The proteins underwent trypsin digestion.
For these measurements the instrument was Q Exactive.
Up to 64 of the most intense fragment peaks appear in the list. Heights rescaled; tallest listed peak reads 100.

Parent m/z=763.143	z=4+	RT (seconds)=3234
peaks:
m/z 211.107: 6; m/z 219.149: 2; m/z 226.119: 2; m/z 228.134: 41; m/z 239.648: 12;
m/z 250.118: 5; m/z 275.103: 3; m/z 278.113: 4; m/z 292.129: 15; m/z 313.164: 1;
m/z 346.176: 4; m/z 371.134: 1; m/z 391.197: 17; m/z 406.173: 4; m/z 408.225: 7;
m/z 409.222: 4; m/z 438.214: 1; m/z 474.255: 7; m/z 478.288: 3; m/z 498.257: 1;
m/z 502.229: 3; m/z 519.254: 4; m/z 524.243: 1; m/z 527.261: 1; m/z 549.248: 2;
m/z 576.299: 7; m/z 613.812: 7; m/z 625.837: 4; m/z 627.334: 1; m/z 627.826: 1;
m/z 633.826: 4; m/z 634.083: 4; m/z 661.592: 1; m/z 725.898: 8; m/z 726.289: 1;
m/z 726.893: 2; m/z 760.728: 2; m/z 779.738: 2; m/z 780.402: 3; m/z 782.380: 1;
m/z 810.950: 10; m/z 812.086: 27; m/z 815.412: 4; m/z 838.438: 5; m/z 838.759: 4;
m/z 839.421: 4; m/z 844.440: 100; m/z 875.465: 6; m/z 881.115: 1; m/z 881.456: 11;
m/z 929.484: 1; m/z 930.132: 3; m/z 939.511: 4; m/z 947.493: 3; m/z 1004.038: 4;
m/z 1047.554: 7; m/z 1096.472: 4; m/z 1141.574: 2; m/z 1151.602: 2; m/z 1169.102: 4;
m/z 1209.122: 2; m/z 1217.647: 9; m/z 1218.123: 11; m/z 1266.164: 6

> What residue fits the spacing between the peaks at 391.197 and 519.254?
The gap equals 128.057 and corresponds to glutamine (Q), which has a residue mass of 128.059.

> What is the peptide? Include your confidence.
  LNYQPPGWSEKEGISLVGFPVSADRFR: 99%

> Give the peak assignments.
b2-NH3 at 211.107, internal QP at 226.119, b2 at 228.134, y3^2 at 239.648, internal NY-CO at 250.118, internal NY at 278.113, internal YQ at 292.129, b3 at 391.197, internal NYQ at 406.173, internal PPGW at 438.214, y8^2 at 474.255, y3 at 478.288, b4-NH3 at 502.229, b4 at 519.254, y10^2 at 576.299, y11^2 at 625.837, y13^2 at 725.898, y20^3 at 760.728, y21^3 at 779.738, y15^2 at 810.950, y22^3 at 812.086, y23^3 at 844.440, y16^2 at 875.465, y8-H2O at 929.484, y17^2 at 939.511, y8 at 947.493, y18^2 at 1004.038, y19^2 at 1047.554, b21-NH3^2 at 1141.574, y10 at 1151.602, y21^2 at 1169.102, y22-NH3^2 at 1209.122, y22^2 at 1217.647, y23^2 at 1266.164

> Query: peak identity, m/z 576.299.
Ion: y10^2. m/z: 576.299. Corresponds to the last 10 residues (GFPVSADRFR), charge 2+.

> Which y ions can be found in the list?
y3, y8, y10, y11, y13, y15, y16, y17, y18, y19, y20, y21, y22 and y23.

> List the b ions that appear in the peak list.
b2, b3 and b4.